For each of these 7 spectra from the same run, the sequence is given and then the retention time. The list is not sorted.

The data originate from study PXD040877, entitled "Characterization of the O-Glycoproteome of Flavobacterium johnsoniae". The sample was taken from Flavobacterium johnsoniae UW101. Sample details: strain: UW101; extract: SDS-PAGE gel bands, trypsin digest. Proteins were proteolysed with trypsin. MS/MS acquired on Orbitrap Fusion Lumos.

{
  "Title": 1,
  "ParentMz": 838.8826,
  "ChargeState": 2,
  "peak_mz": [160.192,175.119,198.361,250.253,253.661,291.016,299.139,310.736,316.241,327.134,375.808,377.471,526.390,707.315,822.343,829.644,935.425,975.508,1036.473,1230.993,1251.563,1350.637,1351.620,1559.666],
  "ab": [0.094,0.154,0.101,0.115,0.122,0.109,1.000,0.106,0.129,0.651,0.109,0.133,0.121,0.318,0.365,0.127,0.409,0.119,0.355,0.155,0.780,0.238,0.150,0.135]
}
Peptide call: YYVSQTIN[+0.9840]GC[+57.0215]ESVR
Certainty: confident, 99%
Marked peaks: 299.139 (a2), 1251.563 (y11), 327.134 (b2), 935.425 (y8), 822.343 (y7), 1036.473 (y9), 707.315 (y6), 1350.637 (y12), 175.119 (y1)
Eluted at 29.2 min

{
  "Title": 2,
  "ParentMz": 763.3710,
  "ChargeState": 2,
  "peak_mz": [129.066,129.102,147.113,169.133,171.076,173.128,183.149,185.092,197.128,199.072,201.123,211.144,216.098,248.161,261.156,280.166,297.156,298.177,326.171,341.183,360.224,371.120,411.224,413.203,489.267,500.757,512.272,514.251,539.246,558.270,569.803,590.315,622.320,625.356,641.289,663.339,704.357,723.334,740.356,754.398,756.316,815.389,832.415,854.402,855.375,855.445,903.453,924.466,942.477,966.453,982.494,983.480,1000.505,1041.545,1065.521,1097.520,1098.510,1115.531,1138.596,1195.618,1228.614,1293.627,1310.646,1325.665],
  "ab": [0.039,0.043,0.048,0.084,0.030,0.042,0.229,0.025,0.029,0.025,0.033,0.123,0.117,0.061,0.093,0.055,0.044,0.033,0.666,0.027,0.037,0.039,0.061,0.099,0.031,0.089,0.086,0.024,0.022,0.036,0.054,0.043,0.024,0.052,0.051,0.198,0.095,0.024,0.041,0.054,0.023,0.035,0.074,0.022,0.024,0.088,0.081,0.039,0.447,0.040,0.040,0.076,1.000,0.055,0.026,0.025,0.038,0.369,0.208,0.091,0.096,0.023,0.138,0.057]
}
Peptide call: TNN[+0.9840]GPVSTELTYTK
Certainty: confident, 99%
Marked peaks: 942.477 (y8), 1115.531 (b11), 1138.596 (y10), 1310.646 (y12), 216.098 (b2), 1195.618 (y11), 855.445 (y7), 512.272 (y4), 248.161 (y2), 411.224 (y3), 1041.545 (y9), 569.803 (y10++), 754.398 (y6), 625.356 (y5), 147.113 (y1), 129.102 (y1-H2O), 371.120 (b4-NH3), 924.466 (y8-H2O), 341.183 (internal GPVS), 199.072 (b2-NH3), 1097.520 (b11-H2O), 514.251 (internal PVSTE), 1293.627 (y12-NH3)
Eluted at 28.7 min

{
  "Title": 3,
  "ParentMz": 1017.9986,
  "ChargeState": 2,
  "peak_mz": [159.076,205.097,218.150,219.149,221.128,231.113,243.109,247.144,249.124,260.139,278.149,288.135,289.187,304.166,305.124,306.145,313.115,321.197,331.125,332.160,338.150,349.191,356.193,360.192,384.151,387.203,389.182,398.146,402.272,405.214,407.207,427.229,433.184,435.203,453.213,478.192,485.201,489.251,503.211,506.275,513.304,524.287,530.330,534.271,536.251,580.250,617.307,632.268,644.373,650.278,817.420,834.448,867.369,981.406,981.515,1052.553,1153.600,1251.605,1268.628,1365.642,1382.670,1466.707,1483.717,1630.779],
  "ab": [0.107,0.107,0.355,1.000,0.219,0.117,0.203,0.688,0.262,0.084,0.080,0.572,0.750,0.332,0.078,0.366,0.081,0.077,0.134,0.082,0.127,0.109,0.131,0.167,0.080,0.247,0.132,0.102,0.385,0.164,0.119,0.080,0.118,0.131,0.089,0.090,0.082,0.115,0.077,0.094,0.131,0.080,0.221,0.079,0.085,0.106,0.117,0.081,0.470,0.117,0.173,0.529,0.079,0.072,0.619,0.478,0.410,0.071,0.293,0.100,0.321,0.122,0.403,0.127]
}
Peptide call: VFGTFTNDTAFW[+3.9949]NQIAAK
Certainty: fairly confident, 90%
Marked peaks: 219.149 (a2), 289.187 (y3), 247.144 (b2), 981.515 (y8), 288.135 (internal FGT-H2O), 834.448 (y7), 1052.553 (y9), 644.373 (y6), 1153.600 (y10), 1483.717 (y13), 402.272 (y4), 306.145 (internal FGT), 218.150 (y2), 304.166 (b3), 1382.670 (y12), 1268.628 (y11), 249.124 (internal TF), 387.203 (b4-H2O), 530.330 (y5), 221.128 (internal TF-CO), 243.109 (internal NQ), 817.420 (y7-NH3), 405.214 (b4), 331.125 (internal TND), 513.304 (y5-NH3), 356.193 (internal NQI), 338.150 (internal FW[+3.9949]), 1630.779 (y14), 433.184 (internal W[+3.9949]NQ), 231.113 (internal TF-H2O), 205.097 (internal FG), 159.076 (internal GT), 580.250 (internal FW[+3.9949]NQ), 1365.642 (y12-NH3), 478.192 (internal FTND), 453.213 (internal FGTF), 313.115 (internal TND-H2O), 427.229 (internal NQIA), 534.271 (b5-H2O), 305.124 (internal W[+3.9949]N), 1251.605 (y11-NH3)
Eluted at 42.3 min

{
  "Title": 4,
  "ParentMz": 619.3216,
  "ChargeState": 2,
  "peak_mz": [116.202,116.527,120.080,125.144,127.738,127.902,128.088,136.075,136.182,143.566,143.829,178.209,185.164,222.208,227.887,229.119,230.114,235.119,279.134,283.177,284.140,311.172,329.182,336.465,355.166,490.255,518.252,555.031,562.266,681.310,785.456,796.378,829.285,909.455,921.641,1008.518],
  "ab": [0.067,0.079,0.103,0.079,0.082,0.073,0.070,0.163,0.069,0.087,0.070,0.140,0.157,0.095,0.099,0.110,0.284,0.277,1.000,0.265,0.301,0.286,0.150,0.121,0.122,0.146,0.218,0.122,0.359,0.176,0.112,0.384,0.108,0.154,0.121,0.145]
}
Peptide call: AGTVIPHPWPY
Certainty: confident, 99%
Marked peaks: 279.134 (y2), 796.378 (y6), 562.266 (y4), 284.140 (internal PW), 311.172 (b4-H2O), 230.114 (b3), 235.119 (internal PH), 518.252 (internal PHPW), 136.075 (immonium Y), 909.455 (y7), 329.182 (b4)
Eluted at 37.0 min

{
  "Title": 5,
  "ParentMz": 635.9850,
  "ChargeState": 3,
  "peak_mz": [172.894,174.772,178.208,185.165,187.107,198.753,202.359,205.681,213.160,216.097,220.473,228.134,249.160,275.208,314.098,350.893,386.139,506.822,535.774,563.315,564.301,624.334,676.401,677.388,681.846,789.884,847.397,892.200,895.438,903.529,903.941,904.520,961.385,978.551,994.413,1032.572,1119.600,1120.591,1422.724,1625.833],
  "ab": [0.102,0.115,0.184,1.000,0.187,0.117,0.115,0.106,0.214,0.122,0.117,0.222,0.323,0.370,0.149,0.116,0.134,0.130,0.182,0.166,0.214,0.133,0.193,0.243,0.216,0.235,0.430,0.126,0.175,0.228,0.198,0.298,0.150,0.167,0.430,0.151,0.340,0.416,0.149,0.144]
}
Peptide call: VLDSEN[+0.9840]QSEGGILSSNKK
Certainty: fairly confident, 95%
Marked peaks: 185.165 (a2), 847.397 (y16++), 275.208 (y2), 1119.600 (y11), 789.884 (y15++), 903.529 (y9), 228.134 (internal GGI), 681.846 (y13++), 213.160 (b2), 903.941 (y17++), 676.401 (y6), 563.315 (y5), 1032.572 (y10), 624.334 (y12++), 216.097 (internal QS)
Eluted at 25.3 min

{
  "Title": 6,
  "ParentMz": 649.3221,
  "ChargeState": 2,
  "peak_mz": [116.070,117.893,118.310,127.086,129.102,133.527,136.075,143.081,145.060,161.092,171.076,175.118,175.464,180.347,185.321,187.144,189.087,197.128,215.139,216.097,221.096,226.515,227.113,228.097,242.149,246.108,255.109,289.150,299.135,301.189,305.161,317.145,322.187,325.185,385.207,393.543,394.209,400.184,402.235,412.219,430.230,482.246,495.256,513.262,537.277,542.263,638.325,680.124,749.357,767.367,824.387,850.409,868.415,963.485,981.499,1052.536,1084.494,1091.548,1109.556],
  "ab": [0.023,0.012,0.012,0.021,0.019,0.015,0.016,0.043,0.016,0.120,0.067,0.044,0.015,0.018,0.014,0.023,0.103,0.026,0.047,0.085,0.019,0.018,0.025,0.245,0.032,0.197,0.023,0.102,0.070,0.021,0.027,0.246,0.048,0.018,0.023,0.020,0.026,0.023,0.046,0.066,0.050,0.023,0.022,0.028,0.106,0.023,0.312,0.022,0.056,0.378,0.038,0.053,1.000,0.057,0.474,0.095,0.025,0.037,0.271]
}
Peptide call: TSGALTETSQFR
Certainty: confident, 99%
Marked peaks: 868.415 (y7), 981.499 (y8), 767.367 (y6), 638.325 (y5), 1109.556 (y10), 317.145 (b4), 228.097 (b3-H2O), 246.108 (b3), 161.092 (a2), 537.277 (y4), 189.087 (b2), 289.150 (a4), 1052.536 (y9), 216.097 (internal SQ), 299.135 (b4-H2O), 171.076 (b2-H2O), 412.219 (b5-H2O), 963.485 (y8-H2O), 749.357 (y6-H2O), 850.409 (y7-H2O), 430.230 (b5), 322.187 (y2), 215.139 (internal LT), 402.235 (a5), 175.118 (y1), 1091.548 (y10-H2O), 242.149 (internal GAL), 513.262 (b6-H2O), 305.161 (y2-NH3), 197.128 (internal LT-H2O), 482.246 (y8-H2O++), 187.144 (internal LT-CO), 145.060 (internal SG)
Eluted at 25.7 min

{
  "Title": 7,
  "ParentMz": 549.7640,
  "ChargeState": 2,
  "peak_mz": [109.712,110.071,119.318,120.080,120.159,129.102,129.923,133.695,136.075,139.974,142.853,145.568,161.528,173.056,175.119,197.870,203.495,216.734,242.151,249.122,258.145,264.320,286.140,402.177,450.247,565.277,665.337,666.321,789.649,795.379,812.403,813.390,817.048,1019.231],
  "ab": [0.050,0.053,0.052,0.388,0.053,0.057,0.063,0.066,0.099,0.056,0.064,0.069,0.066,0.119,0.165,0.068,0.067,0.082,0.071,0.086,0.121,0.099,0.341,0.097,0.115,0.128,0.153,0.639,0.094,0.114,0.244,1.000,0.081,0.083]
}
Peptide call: DGLFTN[+0.9840]FQR
Certainty: confident, 98%
Marked peaks: 813.390 (y6), 666.321 (y5), 120.080 (immonium F), 286.140 (b3), 175.119 (y1), 565.277 (y4), 258.145 (a3), 173.056 (b2), 450.247 (y3), 795.379 (y6-H2O), 249.122 (internal FT)
Eluted at 38.2 min